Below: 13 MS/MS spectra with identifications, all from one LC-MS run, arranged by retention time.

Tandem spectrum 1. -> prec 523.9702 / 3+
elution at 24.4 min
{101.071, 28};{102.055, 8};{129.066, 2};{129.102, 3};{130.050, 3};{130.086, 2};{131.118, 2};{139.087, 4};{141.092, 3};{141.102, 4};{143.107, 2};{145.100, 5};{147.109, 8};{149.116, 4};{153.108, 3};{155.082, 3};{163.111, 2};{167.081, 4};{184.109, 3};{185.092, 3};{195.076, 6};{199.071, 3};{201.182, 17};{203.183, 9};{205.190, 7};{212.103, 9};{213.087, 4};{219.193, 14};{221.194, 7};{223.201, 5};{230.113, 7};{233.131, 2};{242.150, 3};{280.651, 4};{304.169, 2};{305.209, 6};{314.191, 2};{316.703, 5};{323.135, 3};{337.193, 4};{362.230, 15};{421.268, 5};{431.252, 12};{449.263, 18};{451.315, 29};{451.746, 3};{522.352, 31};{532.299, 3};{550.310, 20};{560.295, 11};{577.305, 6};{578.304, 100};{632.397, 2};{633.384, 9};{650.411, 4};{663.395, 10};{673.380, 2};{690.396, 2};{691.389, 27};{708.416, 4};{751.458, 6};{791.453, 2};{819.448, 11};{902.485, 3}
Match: [iTRAQ8plex]-GSELQTQAK[iTRAQ8plex], 0.99
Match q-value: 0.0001
Assignments:
578.304,b3
522.352,y2
451.315,y1
101.071,Q immonium
691.389,b4
550.310,a3
449.263,b2
362.230,b1
431.252,b2-H2O
819.448,b5
560.295,b3-H2O
663.395,a4
633.384,y3-NH3
212.103,int QT-H2O
102.055,E immonium
230.113,int QT
751.458,y4
305.209,cleaved tag
421.268,a2
650.411,y3
242.150,int LQ
902.485,b6-H2O
791.453,a5
673.380,b4-H2O
632.397,y3-H2O

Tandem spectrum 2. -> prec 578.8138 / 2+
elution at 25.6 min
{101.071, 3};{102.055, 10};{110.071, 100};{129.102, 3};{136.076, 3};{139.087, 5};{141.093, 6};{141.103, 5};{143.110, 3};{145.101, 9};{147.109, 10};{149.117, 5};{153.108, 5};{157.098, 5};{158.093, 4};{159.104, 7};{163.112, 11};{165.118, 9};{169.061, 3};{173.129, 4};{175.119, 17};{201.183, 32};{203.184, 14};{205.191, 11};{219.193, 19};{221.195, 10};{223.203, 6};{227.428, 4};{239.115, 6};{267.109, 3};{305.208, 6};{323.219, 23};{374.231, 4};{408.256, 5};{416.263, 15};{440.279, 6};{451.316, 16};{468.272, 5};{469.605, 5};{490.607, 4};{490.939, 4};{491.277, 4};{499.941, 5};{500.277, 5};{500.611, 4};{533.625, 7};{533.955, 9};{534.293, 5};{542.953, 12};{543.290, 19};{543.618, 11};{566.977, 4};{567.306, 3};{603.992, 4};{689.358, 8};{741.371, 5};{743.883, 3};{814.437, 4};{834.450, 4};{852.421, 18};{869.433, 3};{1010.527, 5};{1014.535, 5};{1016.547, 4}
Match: [iTRAQ8plex]-YSADQIR, 0.90
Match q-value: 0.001
Assignments:
175.119,y1
416.263,y3
689.358,y6
440.279,a1
741.371,b4
468.272,b1
158.093,y1-NH3
869.433,b5
101.071,Q immonium
136.076,Y immonium

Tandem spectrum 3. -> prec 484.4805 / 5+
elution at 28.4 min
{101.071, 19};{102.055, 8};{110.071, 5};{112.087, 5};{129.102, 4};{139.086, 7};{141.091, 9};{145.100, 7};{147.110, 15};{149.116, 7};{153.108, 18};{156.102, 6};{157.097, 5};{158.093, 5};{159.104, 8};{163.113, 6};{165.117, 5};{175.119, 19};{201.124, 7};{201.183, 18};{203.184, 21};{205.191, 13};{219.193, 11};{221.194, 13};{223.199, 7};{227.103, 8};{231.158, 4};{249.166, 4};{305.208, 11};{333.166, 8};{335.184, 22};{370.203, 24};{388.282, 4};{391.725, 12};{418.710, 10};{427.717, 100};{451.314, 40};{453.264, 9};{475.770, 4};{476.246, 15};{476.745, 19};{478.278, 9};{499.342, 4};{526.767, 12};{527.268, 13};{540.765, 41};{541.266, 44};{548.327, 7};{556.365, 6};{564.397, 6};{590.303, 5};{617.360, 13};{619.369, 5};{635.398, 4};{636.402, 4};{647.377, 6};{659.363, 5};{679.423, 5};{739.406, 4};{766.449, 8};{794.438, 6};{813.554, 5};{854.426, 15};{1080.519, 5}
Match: [iTRAQ8plex]-RYDDPEVQK[iTRAQ8plex]DIK[iTRAQ8plex], 0.99
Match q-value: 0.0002
Assignments:
427.717,b4^2+
541.266,b6^2+ isotope
540.765,b6^2+
451.314,y1
370.203,b3^2+
101.071,Q immonium
854.426,b4
476.246,b5^2+
305.208,cleaved tag
418.710,b4-H2O^2+
102.055,E immonium
556.365,y4^2+
564.397,y2
1080.519,b6
679.423,y3
112.087,R-NH3 immonium
590.303,b7^2+
739.406,b3
231.158,b1^2+

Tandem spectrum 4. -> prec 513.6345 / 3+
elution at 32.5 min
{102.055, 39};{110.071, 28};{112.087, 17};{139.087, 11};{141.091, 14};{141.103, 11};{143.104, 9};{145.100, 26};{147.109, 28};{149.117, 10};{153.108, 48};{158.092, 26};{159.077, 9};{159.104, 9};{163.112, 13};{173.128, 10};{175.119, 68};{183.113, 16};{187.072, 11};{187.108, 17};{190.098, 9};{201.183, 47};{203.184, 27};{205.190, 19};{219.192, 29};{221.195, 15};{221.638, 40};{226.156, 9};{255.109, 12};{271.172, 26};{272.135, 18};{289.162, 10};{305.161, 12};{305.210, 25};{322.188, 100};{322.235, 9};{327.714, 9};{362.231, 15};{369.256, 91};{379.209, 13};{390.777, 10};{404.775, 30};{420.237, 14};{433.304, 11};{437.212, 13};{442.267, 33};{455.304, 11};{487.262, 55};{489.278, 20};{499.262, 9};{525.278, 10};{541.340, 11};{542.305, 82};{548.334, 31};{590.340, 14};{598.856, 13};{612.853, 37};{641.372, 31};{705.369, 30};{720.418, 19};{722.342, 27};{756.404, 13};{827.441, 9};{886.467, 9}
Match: [iTRAQ8plex]-HVLIVADPNTR, 0.85; else anything else, 0.15
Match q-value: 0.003
Assignments:
175.119,y1
487.262,y4
221.638,b1^2+
442.267,b1
110.071,H immonium
271.172,b2^2+
158.092,y1-NH3
305.210,cleaved tag
112.087,R-NH3 immonium
541.340,b2
327.714,b3^2+

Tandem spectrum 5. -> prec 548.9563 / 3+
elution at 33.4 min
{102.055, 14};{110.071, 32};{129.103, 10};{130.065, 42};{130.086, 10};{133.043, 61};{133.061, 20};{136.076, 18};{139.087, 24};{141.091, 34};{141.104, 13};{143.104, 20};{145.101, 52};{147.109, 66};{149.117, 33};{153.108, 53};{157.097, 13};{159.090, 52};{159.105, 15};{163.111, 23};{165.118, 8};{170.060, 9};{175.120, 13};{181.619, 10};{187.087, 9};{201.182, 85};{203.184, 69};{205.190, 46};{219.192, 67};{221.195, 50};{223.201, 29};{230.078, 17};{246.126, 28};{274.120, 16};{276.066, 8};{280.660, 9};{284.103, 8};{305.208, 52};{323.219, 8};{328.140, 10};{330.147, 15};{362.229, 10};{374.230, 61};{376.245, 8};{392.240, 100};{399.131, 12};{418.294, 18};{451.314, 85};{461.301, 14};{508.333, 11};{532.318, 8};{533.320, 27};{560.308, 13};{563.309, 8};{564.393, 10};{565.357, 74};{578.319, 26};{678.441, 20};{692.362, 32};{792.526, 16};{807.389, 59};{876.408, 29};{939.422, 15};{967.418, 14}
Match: [iTRAQ8plex]-SWNDC[Carbamidomethyl]LNK[iTRAQ8plex], 0.99
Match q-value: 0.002
Assignments:
392.240,b1
451.314,y1
565.357,y2
133.043,C(cam) immonium
807.389,b4
159.090,W immonium
305.208,cleaved tag
692.362,b3
578.319,b2
678.441,y3
939.422,a5
967.418,b5
560.308,b2-H2O

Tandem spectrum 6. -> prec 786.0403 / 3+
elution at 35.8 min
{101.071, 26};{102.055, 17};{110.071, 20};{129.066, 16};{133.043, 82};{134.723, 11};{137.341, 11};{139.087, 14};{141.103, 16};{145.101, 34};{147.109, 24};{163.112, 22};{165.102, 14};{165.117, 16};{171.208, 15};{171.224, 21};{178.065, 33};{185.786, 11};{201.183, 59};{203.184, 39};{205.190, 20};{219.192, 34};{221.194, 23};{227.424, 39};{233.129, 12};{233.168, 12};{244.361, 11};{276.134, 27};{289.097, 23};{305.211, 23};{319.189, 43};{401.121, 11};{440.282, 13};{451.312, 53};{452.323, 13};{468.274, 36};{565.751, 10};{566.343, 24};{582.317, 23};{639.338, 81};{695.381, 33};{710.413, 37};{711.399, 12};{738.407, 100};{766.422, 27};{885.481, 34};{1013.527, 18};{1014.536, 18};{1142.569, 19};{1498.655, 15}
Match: [iTRAQ8plex]-YNGVFQEC[Carbamidomethyl]C[Carbamidomethyl]QAEDK[iTRAQ8plex], 0.99
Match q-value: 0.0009
Assignments:
738.407,b4
133.043,C(cam) immonium
639.338,b3
451.312,y1
710.413,a4
468.274,b1
885.481,b5
695.381,y3
766.422,y4
101.071,Q immonium
566.343,y2
582.317,b2
305.211,cleaved tag
1142.569,b7
1014.536,b6 isotope
1013.527,b6
102.055,E immonium
440.282,a1

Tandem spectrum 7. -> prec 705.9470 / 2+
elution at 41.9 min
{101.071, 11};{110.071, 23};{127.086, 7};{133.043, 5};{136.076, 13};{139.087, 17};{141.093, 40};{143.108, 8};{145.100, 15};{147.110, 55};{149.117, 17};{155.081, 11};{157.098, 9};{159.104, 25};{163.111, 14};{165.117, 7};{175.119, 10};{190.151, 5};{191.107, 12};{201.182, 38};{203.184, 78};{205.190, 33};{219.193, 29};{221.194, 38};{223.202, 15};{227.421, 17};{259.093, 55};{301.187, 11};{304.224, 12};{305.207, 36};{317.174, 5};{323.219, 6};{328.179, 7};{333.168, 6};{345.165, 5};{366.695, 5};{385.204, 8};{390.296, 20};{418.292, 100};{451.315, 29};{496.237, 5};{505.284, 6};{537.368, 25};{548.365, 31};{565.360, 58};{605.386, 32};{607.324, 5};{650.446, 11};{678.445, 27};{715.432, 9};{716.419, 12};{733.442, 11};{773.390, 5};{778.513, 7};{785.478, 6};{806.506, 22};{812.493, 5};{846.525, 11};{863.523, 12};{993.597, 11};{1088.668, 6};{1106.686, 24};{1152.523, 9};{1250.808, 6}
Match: [iTRAQ8plex]-LFLQGPK[iTRAQ8plex], 0.99
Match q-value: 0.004
Assignments:
418.292,b1
565.360,b2
305.207,cleaved tag
605.386,y3
548.365,y2
451.315,y1
678.445,b3
537.368,a2
806.506,b4
390.296,a1
863.523,b5
716.419,y4-NH3
733.442,y4
846.525,y5
993.597,y6
650.446,a3
101.071,Q immonium
715.432,y4-H2O

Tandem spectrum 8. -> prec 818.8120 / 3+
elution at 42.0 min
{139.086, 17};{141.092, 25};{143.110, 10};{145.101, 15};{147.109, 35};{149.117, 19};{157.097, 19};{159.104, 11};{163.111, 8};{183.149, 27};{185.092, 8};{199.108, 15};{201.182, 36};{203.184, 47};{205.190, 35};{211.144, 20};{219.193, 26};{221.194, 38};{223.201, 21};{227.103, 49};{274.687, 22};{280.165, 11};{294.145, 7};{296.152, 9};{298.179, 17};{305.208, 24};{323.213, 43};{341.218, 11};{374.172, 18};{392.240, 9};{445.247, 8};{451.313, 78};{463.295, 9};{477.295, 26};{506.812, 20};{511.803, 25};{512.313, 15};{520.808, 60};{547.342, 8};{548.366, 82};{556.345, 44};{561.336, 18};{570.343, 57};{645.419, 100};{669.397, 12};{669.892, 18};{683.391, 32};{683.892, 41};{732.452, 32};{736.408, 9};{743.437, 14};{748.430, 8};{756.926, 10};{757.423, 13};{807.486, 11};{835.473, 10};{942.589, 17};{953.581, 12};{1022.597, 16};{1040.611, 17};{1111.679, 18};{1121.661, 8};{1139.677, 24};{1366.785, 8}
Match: [iTRAQ8plex]-SK[iTRAQ8plex]ESVPEFPLSPPK[iTRAQ8plex], 0.99
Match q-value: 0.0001
Assignments:
645.419,y3
548.366,y2
451.313,y1
520.808,b4^2+
570.343,b5^2+
227.103,int PE
323.213,y3^2+
683.892,b7^2+ isotope
732.452,y4
683.391,b7^2+
183.149,int PL-CO
477.295,b3^2+
511.803,b4-H2O^2+
305.208,cleaved tag
1139.677,b5
274.687,y2^2+
211.144,int PL
157.097,int SP-CO
561.336,b5-H2O^2+
1111.679,a5
942.589,y6
1040.611,b4
1022.597,b4-H2O
199.108,int PE-CO
757.423,b8^2+ isotope
953.581,b3
756.926,b8^2+
392.240,b1
185.092,int SP
1121.661,b5-H2O

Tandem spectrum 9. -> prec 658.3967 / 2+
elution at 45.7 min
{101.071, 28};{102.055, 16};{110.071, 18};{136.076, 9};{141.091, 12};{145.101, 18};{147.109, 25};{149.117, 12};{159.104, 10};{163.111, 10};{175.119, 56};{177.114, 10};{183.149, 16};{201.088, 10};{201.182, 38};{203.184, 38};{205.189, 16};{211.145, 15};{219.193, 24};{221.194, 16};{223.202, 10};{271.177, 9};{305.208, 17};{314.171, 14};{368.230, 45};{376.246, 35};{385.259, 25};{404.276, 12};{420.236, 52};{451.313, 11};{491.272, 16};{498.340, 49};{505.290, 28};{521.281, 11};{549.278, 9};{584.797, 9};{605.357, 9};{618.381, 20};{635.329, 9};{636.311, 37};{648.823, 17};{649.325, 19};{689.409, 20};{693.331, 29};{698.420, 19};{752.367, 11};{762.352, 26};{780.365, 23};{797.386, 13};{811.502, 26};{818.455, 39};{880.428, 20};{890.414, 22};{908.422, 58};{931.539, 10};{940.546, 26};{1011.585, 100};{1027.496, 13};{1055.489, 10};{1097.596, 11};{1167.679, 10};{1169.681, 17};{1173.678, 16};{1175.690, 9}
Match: [iTRAQ8plex]-AELAELPLR, 0.99
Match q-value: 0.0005
Assignments:
175.119,y1
498.340,y4
368.230,y3-NH3
818.455,b5
376.246,b1
505.290,b2
811.502,y7
940.546,y8
385.259,y3
689.409,b4
618.381,b3
698.420,y6
102.055,E immonium
314.171,int ELA
931.539,b6
271.177,y2-NH3

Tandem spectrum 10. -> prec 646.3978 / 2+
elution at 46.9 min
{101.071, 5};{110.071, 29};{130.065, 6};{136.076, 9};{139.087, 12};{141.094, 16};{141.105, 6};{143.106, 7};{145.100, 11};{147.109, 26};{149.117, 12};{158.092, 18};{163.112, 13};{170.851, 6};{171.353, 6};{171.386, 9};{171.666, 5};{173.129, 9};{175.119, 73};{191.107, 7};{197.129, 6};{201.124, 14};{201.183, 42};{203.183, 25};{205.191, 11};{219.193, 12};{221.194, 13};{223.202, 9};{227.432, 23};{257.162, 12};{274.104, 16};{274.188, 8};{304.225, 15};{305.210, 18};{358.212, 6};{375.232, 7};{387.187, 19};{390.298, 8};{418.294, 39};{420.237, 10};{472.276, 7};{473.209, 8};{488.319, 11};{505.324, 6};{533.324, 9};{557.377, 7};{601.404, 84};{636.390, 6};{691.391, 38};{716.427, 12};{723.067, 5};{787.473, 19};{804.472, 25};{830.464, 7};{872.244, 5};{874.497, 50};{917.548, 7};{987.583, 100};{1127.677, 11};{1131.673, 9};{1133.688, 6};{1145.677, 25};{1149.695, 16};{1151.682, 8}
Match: [iTRAQ8plex]-LSADLLTVR, 0.99
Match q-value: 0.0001
Assignments:
601.404,y5
175.119,y1
874.497,y8
418.294,b1
691.391,b4
804.472,b5
387.187,int SADL
787.473,y7
305.210,cleaved tag
158.092,y1-NH3
274.104,int SAD
257.162,y2-NH3
716.427,y6
488.319,y4
390.298,a1
274.188,y2
375.232,y3
917.548,b6
505.324,b2
358.212,y3-NH3

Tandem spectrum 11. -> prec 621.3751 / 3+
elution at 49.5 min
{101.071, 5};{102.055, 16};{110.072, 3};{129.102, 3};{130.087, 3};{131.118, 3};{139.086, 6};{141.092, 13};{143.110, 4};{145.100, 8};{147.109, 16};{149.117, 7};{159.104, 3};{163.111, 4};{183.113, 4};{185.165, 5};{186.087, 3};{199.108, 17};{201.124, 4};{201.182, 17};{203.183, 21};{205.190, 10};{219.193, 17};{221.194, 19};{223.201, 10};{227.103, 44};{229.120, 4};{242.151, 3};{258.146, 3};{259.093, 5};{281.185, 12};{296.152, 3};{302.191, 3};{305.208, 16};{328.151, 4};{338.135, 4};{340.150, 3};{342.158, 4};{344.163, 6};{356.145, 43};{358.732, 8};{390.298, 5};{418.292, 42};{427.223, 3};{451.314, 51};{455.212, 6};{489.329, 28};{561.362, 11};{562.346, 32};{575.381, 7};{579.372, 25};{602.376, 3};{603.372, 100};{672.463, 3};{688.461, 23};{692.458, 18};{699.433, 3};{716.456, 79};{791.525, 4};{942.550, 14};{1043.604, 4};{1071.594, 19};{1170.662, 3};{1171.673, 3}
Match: [iTRAQ8plex]-LANLPEEVIQK[iTRAQ8plex], 0.99
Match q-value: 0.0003
Assignments:
603.372,b3
716.456,b4
451.314,y1
227.103,int PE
356.145,int PEE
418.292,b1
562.346,y2-NH3
489.329,b2
579.372,y2
688.461,a4
1071.594,b7
692.458,y3
199.108,int PE-CO
102.055,E immonium
305.208,cleaved tag
942.550,b6
561.362,y2-H2O
575.381,a3
455.212,int PEEV
259.093,int EE
390.298,a1
101.071,Q immonium
338.135,int PEE-H2O
1043.604,a7
791.525,y4
699.433,b4-NH3
1171.673,b8 isotope
186.087,int AN
1170.662,b8

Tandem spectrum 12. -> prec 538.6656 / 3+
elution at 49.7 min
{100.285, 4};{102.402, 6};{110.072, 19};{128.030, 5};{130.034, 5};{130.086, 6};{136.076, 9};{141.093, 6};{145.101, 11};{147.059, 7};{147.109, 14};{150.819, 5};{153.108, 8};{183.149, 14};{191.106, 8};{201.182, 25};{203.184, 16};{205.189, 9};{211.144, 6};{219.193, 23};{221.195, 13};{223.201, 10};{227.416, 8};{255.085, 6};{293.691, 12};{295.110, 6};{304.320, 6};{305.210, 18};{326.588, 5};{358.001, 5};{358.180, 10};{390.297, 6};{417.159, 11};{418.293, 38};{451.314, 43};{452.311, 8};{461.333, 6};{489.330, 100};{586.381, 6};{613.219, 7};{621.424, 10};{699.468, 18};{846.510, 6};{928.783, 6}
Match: [iTRAQ8plex]-LAPIM[Oxidation]FGIK[iTRAQ8plex], 0.99
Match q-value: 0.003
Assignments:
489.330,b2
451.314,y1
418.293,b1
699.468,b4
305.210,cleaved tag
183.149,int PI-CO
621.424,y3
358.180,int PIM[Oxidation]
586.381,b3
390.297,a1
211.144,int PI
295.110,int M[Oxidation]F
461.333,a2
846.510,b5

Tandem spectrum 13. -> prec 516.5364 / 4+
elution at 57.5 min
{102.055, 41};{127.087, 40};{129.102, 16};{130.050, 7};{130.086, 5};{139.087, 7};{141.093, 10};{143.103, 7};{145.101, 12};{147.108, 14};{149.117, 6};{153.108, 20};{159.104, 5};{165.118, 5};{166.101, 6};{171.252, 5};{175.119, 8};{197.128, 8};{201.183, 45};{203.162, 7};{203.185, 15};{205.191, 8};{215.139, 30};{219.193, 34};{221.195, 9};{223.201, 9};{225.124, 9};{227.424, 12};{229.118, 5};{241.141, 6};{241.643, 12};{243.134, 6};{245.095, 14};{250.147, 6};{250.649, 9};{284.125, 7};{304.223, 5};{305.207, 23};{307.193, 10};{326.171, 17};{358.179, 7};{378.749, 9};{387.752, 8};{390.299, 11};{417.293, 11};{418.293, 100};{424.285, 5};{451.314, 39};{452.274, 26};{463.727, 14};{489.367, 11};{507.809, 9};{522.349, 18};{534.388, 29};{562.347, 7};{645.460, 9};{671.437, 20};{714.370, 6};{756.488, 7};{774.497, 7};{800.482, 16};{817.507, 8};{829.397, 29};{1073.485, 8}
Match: [iTRAQ8plex]-FFDDPM[Oxidation]LLELAK[iTRAQ8plex], 0.90
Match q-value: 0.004
Assignments:
102.055,E immonium
451.314,y1
829.397,b4
452.274,b1
305.207,cleaved tag
522.349,y2
1073.485,b6
714.370,b3
424.285,a1

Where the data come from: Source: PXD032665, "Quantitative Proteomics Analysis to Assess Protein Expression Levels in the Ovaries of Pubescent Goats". Source organism: Capra hircus. Recorded for this sample: strain: Anhui white goat; material: ovary; itraq mix: prepubertal and pubertal ovaries. The protease here was trypsin. The instrument in this experiment was Q Exactive HF.